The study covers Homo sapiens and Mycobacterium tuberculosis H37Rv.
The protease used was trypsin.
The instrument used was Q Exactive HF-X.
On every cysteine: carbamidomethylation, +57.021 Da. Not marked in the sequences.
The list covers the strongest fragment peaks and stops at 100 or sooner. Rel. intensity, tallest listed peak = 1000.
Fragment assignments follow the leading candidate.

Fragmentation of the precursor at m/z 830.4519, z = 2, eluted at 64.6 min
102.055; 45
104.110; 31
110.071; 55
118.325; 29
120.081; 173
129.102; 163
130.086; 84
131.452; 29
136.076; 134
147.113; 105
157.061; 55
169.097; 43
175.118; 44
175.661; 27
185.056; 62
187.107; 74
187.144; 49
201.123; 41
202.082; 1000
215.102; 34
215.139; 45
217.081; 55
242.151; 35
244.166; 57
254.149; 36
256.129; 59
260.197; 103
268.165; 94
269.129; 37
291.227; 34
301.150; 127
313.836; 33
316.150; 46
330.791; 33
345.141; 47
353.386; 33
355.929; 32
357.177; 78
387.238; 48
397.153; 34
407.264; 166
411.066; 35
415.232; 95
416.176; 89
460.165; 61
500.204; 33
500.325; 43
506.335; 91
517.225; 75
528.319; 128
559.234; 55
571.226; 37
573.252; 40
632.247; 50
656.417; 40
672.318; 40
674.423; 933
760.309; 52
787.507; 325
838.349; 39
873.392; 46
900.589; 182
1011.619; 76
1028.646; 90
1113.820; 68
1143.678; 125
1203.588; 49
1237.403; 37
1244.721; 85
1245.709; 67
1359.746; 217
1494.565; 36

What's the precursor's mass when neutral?
Multiplying (m/z − 1.00728) by 2 gives a neutral mass of 1658.889 Da.

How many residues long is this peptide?
15 amino acid residues.

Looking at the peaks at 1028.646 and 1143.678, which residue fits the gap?
Delta = 115.032; match: aspartate (D) (residue mass 115.027).

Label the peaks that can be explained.
147.11 -> y1, 260.20 -> y2, 407.26 -> y3, 506.34 -> y4, 674.42 -> y6, 787.51 -> y7, 900.59 -> y8, 1028.65 -> y9, 1143.68 -> y10, 1244.72 -> y11, 1359.75 -> y12, 202.08 -> b2, 301.15 -> b3, 416.18 -> b4, 517.23 -> b5, 632.25 -> b6, 760.31 -> b7, 873.39 -> b8, 129.10 -> y1-H2O, 130.09 -> y1-NH3, 1011.62 -> y9-NH3, 185.06 -> b2-NH3, 169.10 -> internal PA, 187.11 -> internal VD-CO, 215.10 -> internal VD, 217.08 -> internal DT, 242.15 -> internal QI, 268.17 -> internal PAV, 316.15 -> internal VDT, 345.14 -> internal TDQ, 357.18 -> internal DQI, 415.23 -> internal PAVF, 460.17 -> internal DTDQ, 528.32 -> internal PAVFL, 120.08 -> immonium F

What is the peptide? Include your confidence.
SNVDTDQIIPAVFLK
Reliability: confident

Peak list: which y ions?
y1, y2, y3, y4, y6, y7, y8, y9, y10, y11 and y12.